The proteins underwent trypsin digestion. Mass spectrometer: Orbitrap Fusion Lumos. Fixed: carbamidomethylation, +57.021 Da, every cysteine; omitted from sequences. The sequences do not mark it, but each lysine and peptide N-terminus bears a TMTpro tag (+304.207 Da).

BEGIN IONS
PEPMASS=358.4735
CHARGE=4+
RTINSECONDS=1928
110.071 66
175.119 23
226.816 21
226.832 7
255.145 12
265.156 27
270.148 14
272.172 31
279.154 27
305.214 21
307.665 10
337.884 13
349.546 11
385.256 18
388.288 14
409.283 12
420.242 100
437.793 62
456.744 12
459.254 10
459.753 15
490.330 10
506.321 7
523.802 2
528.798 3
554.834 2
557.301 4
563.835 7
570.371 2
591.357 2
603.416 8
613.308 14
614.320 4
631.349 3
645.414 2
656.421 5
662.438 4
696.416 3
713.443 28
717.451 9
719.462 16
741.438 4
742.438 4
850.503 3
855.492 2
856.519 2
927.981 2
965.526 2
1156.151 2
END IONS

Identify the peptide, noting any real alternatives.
{"DHGKLPR": "almost certain"}

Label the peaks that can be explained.
420.242 b(1), 110.071 imm. H, 437.793 y(5)(2+), 272.172 y(2), 279.154 b(2)(2+), 175.119 y(1), 305.214 cleaved tag, 385.256 y(3), 270.148 b(2)-H2O(2+), 337.884 y(6)(3+), 409.283 y(4)(2+), 255.145 y(2)-NH3, 349.546 b(4)(3+), 490.330 internal-GK, 307.665 b(3)(2+), 603.416 internal-GKL, 506.321 y(6)(2+), 614.320 b(3), 557.301 b(2)

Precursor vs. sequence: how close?
Expected m/z 358.4735; deviation -0.1 ppm.